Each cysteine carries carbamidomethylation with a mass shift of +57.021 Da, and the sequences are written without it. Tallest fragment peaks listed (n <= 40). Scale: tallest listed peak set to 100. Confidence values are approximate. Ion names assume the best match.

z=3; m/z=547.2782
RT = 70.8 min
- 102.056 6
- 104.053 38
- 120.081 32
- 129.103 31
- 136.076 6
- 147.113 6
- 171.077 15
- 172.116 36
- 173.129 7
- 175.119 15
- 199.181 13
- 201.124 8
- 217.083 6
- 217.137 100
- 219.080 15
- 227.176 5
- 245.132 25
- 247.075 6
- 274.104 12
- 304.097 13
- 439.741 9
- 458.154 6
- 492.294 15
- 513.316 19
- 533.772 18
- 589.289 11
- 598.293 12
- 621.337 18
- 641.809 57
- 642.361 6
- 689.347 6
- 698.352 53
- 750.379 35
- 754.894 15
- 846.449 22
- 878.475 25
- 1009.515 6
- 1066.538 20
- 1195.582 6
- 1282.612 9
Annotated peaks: 175.119: y1 +R, 492.294: y4 +GLF, 621.337: y5 +E, 750.379: y6 +E, 878.475: y7 +K, 439.741: y7++, 1009.515: y8 +M, 1066.538: y9 +G, 533.772: y9++, 1195.582: y10 +E, 598.293: y10++, 1282.612: y11 +S, 641.809: y11++, 698.352: y12++ +L, 754.894: y13++ +L, 245.132: b2 +ML, 589.289: y10-H2O++, 689.347: y12-H2O++, 217.137: a2, 173.129: internal-LS-CO, 199.181: internal-LL-CO, 201.124: internal-LS, 217.083: internal-SE, 227.176: internal-LL, 274.104: internal-SEG, 102.056: Imm-E, 104.053: Imm-M, 120.081: Imm-F
Candidate sequences: {"MLLSEGMKEEGLFR": "99%"}
Mods: none; Share of listed intensity explained: 76%; Backbone bonds with an ion: 11 of 13; Precursor neutral mass: 1638.813 Da

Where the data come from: Sample organism: Homo sapiens. Recorded for this sample: material: bladder tissue; method: LC-MS/MS, Q Exactive HF. The experiment used HCD for fragmentation.